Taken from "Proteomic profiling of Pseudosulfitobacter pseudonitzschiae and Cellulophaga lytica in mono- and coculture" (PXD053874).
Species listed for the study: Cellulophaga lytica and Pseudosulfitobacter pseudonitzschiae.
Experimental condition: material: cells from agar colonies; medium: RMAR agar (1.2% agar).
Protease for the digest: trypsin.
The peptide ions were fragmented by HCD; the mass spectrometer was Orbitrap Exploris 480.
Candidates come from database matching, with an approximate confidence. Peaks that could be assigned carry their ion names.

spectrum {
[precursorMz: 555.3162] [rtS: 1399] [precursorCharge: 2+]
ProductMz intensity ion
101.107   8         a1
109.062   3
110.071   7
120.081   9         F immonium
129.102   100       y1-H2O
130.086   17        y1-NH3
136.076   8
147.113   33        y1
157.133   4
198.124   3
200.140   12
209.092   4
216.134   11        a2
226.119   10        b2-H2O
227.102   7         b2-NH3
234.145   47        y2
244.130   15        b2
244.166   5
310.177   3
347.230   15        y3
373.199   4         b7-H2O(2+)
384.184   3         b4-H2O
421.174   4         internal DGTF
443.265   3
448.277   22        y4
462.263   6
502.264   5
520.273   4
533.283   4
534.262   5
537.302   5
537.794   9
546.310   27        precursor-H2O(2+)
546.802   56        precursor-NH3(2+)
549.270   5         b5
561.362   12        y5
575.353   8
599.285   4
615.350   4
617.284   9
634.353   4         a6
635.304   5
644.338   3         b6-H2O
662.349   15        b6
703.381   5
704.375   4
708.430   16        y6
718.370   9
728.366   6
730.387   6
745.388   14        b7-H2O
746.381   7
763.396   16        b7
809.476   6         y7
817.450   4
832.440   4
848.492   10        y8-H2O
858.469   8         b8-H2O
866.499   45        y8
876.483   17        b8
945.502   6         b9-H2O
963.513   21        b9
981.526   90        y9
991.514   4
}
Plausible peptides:
#1 KDGTFLTLSK, 99%
Elemental formula: C50H84N12O16; Theoretical neutral mass: 1108.6128 Da; Precursor error: +4.5 ppm; Matched intensity: 80%; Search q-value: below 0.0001; Taxon: Cellulophaga lytica